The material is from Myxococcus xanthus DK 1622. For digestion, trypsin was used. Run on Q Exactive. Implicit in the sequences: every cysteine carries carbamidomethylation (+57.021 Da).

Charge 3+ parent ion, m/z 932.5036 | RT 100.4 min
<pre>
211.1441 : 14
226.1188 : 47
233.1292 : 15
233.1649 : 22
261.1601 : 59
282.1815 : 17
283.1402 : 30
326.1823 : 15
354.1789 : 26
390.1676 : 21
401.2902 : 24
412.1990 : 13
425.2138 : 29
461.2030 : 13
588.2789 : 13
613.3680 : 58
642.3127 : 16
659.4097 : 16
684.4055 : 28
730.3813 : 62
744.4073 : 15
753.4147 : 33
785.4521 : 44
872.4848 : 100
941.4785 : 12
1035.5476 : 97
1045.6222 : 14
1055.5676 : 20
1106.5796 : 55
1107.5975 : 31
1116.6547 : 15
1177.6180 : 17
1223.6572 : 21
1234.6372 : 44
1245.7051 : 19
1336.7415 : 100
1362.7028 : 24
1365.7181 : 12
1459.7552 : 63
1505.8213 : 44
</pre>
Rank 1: GKPIPQWTFPALPGAGAAYSTAPDLLR (0.99)
Bond coverage: 13 of 26
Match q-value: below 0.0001
From protein: Beta-lactamase (MXAN_5519, Q1D111)
Peak identities:
<pre>
211.1441 : 14 PI internal
226.1188 : 47 PQ internal
233.1292 : 15 ?
233.1649 : 22 ?
261.1601 : 59 ?
282.1815 : 17 PAL internal
283.1402 : 30 PGAG internal
326.1823 : 15 ?
354.1789 : 26 PGAGA internal
390.1676 : 21 ?
401.2902 : 24 y3
412.1990 : 13 PQW internal
425.2138 : 29 PGAGAA internal
461.2030 : 13 ?
588.2789 : 13 ?
613.3680 : 58 y5
642.3127 : 16 ?
659.4097 : 16 ?
684.4055 : 28 y6
730.3813 : 62 y15^2+
744.4073 : 15 ?
753.4147 : 33 ?
785.4521 : 44 y7
872.4848 : 100 y8
941.4785 : 12 ?
1035.5476 : 97 y9
1045.6222 : 14 ?
1055.5676 : 20 b9
1106.5796 : 55 y10
1107.5975 : 31 ?
1116.6547 : 15 ?
1177.6180 : 17 y11
1223.6572 : 21 b11
1234.6372 : 44 y12
1245.7051 : 19 ?
1336.7415 : 100 b12
1362.7028 : 24 y14
1365.7181 : 12 ?
1459.7552 : 63 y15
1505.8213 : 44 ?
</pre>
Probably mixed in: IFVPYEATATLGAVATLK [z=2] - 261.1601 [b2], 659.4097 [y7], 1045.6222 [y11], 1245.7051 [y13], 1505.8213 [y15]